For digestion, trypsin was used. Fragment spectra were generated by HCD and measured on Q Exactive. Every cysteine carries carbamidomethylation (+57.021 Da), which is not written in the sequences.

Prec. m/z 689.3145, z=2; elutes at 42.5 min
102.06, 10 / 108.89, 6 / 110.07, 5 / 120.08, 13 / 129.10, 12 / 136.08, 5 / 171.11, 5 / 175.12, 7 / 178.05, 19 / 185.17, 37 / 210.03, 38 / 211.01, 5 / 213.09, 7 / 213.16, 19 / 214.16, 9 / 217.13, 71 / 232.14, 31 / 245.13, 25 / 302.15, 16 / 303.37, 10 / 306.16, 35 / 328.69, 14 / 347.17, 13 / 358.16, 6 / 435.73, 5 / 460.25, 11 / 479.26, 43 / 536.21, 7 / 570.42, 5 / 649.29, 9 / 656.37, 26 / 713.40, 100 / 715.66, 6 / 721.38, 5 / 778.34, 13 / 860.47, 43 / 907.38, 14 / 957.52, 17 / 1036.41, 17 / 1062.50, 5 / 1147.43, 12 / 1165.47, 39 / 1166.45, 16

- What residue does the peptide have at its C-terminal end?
  Arginine, i.e. R.

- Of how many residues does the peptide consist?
  It contains 11 residues.

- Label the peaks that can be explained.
  175.12: y1 +R, 306.16: y2 +M, 536.21: y4 +DD, 649.29: y5 +L, 778.34: y6 +E, 907.38: y7 +E, 1036.41: y8 +E, 1165.47: y9 +E, 213.16: b2 +LV, 185.17: a2, 102.06: imm E

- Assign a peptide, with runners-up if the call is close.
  {"LVEEEELDDMR": "near certain"}

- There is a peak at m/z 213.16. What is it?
  You are looking at b2 at m/z 213.16, which corresponds to the first 2 residues (LV), charge 1+.

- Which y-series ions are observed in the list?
  y1, y2, y4, y5, y6, y7, y8 and y9.